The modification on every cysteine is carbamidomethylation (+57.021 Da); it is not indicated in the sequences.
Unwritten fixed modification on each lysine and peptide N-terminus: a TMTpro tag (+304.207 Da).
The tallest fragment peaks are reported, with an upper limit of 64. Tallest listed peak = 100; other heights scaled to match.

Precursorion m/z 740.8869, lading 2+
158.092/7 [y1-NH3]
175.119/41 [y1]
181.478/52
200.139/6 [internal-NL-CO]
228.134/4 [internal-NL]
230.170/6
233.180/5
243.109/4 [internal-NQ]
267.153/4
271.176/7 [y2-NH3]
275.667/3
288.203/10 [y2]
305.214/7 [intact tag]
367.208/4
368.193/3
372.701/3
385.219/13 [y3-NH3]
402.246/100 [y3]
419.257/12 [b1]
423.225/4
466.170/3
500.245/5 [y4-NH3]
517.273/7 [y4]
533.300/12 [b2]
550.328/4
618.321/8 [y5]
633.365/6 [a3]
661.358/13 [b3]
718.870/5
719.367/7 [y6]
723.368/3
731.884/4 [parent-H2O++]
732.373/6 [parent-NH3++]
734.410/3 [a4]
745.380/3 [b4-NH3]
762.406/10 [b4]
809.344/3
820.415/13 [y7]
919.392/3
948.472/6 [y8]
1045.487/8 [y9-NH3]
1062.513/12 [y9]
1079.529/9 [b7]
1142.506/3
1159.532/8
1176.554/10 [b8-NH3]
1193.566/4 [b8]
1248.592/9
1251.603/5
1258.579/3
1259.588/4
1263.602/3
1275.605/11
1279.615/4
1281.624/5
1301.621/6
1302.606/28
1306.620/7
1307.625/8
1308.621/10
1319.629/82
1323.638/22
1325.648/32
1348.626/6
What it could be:
  NNQTTTDNLR | firm
Formula: C53[13C]7H102N18[15N]2O23 | Precursor mass error: -0.7 ppm | Intensity explained: 50% | From protein: CCR4-NOT transcription complex subunit 10 (Cnot10, Q8BH15) | Location: 75-84 | Protein's organism: Mus musculus | Stretches of unproven order: none

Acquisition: The study's record names Homo sapiens and Mus musculus. Sample details: run type: fraction series; material: hippocampus; tmt channels: wild type and Crbn knockout mice (4 each); fraction: 10. The peptides result from digestion with trypsin. MS/MS on Orbitrap Eclipse, fragmentation by HCD.